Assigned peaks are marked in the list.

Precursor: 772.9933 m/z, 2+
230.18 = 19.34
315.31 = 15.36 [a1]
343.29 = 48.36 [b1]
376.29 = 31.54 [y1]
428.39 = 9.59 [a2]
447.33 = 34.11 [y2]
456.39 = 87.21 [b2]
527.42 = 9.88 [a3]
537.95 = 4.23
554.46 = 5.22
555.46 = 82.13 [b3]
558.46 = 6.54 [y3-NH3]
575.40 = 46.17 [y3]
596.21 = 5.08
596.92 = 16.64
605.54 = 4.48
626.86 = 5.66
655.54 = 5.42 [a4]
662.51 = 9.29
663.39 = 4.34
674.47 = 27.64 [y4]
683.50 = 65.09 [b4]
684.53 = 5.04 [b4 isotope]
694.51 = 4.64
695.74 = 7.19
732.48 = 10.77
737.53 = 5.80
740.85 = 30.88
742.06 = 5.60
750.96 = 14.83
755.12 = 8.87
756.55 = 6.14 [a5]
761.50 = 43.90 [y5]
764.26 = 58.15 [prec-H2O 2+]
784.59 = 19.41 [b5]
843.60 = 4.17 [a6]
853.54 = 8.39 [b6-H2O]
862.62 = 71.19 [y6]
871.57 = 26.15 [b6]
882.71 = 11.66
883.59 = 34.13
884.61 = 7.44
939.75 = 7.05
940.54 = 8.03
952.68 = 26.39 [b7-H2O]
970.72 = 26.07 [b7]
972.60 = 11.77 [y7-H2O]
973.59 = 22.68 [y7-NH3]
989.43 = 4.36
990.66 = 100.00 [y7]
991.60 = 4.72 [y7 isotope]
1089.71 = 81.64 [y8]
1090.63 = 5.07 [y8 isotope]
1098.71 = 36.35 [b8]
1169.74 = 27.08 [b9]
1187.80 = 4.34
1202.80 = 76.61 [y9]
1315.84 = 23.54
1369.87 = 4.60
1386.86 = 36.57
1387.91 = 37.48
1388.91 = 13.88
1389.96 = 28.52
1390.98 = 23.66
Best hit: [+229.1629]-LLVQTSVQAK[+229.1629] [near certain, 99%]
Modified residues: a TMT 6/10/11-plex tag on the N-terminus and a TMT 6/10/11-plex tag on K10 | Molecular formula: C64[13C]8H127N15[15N]2O19 | Error: +1.1 ppm | Bond coverage: 9 of 9 | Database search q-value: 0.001 | Source protein: MHC class II regulatory factor RFX1 (RFX1, P22670) | Species: Homo sapiens | Precursor neutral mass: 1543.972 Da | Order taken from the database: none

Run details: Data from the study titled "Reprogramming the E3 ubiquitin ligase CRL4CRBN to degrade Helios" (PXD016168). The biological material was derived from Homo sapiens. Sample conditions: run type: fraction series; strain: Jurkat; material: cells; health: T-cell acute lymphoblastic leukemia cell line; time: 4 hours; tmt channels: vehicle (DMSO) x3, ALV1 1 µM, ALV2 1 µM; fraction: 11. Digest: trypsin. Instrument = Orbitrap Fusion Lumos; fragmentation = CID. Fragment tolerance: 0.5 m/z.